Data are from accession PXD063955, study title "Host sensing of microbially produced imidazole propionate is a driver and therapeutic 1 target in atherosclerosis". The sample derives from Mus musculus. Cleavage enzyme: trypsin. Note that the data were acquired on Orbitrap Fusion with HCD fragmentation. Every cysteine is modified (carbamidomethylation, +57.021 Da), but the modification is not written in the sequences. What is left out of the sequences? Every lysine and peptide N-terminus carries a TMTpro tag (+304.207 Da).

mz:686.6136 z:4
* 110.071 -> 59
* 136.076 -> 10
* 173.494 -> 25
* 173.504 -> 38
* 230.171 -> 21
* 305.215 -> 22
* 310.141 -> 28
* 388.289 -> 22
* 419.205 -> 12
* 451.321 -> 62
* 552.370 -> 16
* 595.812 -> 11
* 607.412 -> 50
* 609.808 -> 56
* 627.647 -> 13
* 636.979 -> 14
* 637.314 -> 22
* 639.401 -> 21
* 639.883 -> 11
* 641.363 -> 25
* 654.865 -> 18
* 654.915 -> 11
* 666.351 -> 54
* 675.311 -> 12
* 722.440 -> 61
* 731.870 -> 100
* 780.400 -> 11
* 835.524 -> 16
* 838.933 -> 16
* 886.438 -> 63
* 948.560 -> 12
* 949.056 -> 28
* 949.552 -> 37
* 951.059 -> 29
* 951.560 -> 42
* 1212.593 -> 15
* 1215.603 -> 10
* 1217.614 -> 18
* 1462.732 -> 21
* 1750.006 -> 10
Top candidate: AANREENEIMPPDHLN[Deamidated]GVK - very high, 99%
Mods: deamidation on N16 | Molecular formula: C105[13C]14H193N29[15N]4O38S | Matched intensity: 60% | Bonds covered: 9 of 18 | Protein match: 45 kDa calcium-binding protein (Sdf4, Q61112) | Residues: 47-65 | Residues whose order the peaks leave open: A1-E8, P12-D13, G17-V18
Labelled peaks: 110.071 -> imm(H), 305.215 -> tag ion, 310.141 -> PPD internal, 451.321 -> y1, 607.412 -> y3, 609.808 -> b8++, 636.979 -> b14+++, 637.314 -> b14+++ isotope, 641.363 -> y9++, 666.351 -> b9++, 675.311 -> PPDHLN[Deamidated] internal, 722.440 -> y4, 731.870 -> b10++, 780.400 -> b11++, 835.524 -> y5, 886.438 -> b13++, 1462.732 -> b10